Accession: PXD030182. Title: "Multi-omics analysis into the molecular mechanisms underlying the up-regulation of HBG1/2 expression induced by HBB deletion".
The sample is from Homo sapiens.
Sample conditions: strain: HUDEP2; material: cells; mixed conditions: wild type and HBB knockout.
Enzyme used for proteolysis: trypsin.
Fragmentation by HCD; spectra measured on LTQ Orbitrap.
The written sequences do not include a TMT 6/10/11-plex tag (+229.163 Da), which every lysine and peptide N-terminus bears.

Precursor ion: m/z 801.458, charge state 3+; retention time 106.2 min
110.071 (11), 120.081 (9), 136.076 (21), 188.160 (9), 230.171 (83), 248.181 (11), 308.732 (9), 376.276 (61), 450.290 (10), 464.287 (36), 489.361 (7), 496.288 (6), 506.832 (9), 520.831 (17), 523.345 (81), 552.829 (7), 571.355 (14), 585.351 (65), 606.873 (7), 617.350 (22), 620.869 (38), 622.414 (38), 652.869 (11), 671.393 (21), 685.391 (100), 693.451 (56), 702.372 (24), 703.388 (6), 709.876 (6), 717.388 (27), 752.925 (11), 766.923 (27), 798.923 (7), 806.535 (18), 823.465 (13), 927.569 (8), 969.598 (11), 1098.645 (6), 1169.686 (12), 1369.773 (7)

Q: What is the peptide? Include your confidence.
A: M[Oxidation]KQELEAEYLAVFK (confidence 0.99)

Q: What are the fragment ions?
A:
120.081 Imm-F
136.076 Imm-Y
230.171 whole tag
376.276 y1
496.288 b4++
523.345 y2
552.829 b5++
617.350 b6++
622.414 y3
652.869 b7++
693.451 y4
717.388 b8++
798.923 b9++
806.535 y5
927.569 b4-CH4SO
969.598 y6
1098.645 y7
1169.686 y8
1369.773 b8-CH4SO

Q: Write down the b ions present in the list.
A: b4, b5, b6, b7, b8 and b9.